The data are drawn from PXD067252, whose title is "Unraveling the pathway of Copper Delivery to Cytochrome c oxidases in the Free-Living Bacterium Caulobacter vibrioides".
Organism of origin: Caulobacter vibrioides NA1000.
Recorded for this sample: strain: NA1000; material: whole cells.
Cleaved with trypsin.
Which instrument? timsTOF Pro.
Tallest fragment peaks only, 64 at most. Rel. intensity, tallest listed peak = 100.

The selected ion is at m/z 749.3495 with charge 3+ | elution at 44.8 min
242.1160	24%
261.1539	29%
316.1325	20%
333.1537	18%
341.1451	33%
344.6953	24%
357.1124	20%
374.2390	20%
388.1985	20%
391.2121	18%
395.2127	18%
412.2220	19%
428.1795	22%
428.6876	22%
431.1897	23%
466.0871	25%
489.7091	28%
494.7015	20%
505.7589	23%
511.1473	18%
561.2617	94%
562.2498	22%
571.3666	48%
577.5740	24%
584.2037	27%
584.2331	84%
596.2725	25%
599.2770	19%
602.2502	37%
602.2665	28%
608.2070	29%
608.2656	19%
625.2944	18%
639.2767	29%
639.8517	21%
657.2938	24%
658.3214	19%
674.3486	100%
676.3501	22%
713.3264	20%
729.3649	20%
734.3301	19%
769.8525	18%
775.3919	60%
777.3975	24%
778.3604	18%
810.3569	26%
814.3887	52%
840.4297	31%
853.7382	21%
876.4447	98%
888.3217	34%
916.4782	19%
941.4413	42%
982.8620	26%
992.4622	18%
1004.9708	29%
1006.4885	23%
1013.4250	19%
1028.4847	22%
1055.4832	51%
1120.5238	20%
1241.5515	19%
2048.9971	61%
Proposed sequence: GLGEMNPDQLWETTLDAEAR, 0.90
Molecular formula: C95H148N26O35S
Share of listed intensity explained: 29%
Cleavages seen: 7 of 19
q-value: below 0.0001
Species: Caulobacter vibrioides
Precursor neutral mass: 2245.027 Da
Order taken from the database: G1-N6, P7-L10, D16-R20
What each peak is: 341.1451 = internal PDQ | 388.1985 = y7^2 | 561.2617 = y5 | 602.2665 = b6 | 674.3486 = y6 | 775.3919 = y7 | 814.3887 = y14-NH3^2 | 876.4447 = y8 | 1055.4832 = b10 | 1241.5515 = b11